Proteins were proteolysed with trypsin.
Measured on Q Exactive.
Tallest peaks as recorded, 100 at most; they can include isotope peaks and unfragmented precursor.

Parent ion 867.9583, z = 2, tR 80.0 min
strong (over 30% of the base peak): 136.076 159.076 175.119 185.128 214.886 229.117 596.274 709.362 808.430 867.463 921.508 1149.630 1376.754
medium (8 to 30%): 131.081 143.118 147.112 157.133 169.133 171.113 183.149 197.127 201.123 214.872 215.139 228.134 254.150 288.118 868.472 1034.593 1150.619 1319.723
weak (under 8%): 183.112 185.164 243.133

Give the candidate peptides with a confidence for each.
SAEAGGIDLLVIYNSGR [99%]

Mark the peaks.
  175.119 y1+ +R
  596.274 y5+
  709.362 y6+ +I
  808.430 y7+ +V
  921.508 y8+ +L
  1034.593 y9+ +L
  1149.630 y10+ +D
  1319.723 y12+ +GI
  1376.754 y13+ +G
  159.076 b2+ +SA
  288.118 b3+ +E
  131.081 a2+
  143.118 int. GI-CO
  171.113 int. GI
  201.123 int. ID-CO
  228.134 int. GGI
  229.117 int. ID
  136.076 imm. Y